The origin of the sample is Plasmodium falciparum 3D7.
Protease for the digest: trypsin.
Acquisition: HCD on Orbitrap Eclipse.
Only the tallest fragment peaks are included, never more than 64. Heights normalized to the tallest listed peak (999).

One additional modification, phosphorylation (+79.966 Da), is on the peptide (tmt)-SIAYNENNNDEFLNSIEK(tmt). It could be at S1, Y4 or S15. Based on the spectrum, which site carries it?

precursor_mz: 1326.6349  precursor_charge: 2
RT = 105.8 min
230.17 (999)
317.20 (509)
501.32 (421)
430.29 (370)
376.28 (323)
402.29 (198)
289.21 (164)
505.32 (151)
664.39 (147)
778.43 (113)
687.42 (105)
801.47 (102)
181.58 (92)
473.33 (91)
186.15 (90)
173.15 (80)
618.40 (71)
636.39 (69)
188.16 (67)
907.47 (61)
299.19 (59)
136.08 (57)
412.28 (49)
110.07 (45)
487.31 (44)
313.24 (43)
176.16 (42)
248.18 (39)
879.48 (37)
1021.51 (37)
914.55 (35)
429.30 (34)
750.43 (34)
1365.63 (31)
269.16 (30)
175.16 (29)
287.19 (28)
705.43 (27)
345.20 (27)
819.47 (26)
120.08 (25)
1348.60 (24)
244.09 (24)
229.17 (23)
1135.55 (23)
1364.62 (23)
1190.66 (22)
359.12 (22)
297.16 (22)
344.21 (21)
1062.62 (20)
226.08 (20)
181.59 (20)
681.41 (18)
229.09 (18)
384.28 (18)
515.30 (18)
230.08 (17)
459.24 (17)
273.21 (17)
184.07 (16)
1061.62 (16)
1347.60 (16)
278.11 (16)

The modification is on S15: (tmt)-SIAYNENNNDEFLNS(ph)IEK(tmt). On the basis of b4 at 664.39, b5 at 778.43 and b6 at 907.47, the site that fits is S15, not Y4. Take b1 at 317.20, b2 at 430.29 and b3 at 501.32: this evidence fits S15 and not S1.

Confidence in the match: 99%
Assignments: 376.28 = y1, 505.32 = y2, 618.40 = y3, 317.20 = b1, 430.29 = b2, 501.32 = b3, 664.39 = b4, 778.43 = b5, 907.47 = b6, 1021.51 = b7, 1135.55 = b8, 1364.62 = b10, 487.31 = y2-18, 687.42 = y4-98, 801.47 = y5-98, 914.55 = y6-98, 1061.62 = y7-98, 1190.66 = y8-98, 412.28 = b2-18, 1347.60 = b10-17, 289.21 = a1, 402.29 = a2, 473.33 = a3, 636.39 = a4, 750.43 = a5, 879.48 = a6, 226.08 = int. NE-18, 229.09 = int. NN, 230.08 = int. ND, 244.09 = int. NE, 278.11 = int. YN, 359.12 = int. NDE, 120.08 = immonium F, 136.08 = immonium Y, 230.17 = whole tag, 1062.62 = y7-98 M+1, 1348.60 = b10-17 M+1, 1365.63 = b10 M+1